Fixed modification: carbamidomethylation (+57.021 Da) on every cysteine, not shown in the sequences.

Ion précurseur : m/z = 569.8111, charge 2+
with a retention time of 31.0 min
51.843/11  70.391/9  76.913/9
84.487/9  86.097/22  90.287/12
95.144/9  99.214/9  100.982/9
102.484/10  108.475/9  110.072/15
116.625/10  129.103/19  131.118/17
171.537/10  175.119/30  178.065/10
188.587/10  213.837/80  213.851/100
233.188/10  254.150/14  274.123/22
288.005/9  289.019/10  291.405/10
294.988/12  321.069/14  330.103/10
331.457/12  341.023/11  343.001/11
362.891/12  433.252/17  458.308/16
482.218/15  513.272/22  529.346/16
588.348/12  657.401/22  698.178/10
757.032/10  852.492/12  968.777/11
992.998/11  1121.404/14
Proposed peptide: LCAHQAGLIR (secure)
Calculated monoisotopic mass: 1137.6077 Da
Mass error: -0.0 ppm
Explained intensity: 26%
Bond coverage: 6 of 9
Neutral mass: 1137.608 Da
Order taken from the database: A3-H4, G7-I9
Peak identities:
86.097 → immonium L/I
110.072 → immonium H
175.119 → y1
274.123 → b2
433.252 → y8++
458.308 → y4
482.218 → b4
513.272 → y9++
529.346 → y5
657.401 → y6

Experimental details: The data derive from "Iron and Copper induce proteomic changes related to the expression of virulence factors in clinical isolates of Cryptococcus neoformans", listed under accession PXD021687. Sample origin: Cryptococcus neoformans VNI. Experimental condition: strain: clinical isolate 2807 (VNI); material: cytoplasmic protein extract of yeast cells; medium: minimal medium. Digestion was done with trypsin. Note that the instrument was Q Exactive HF.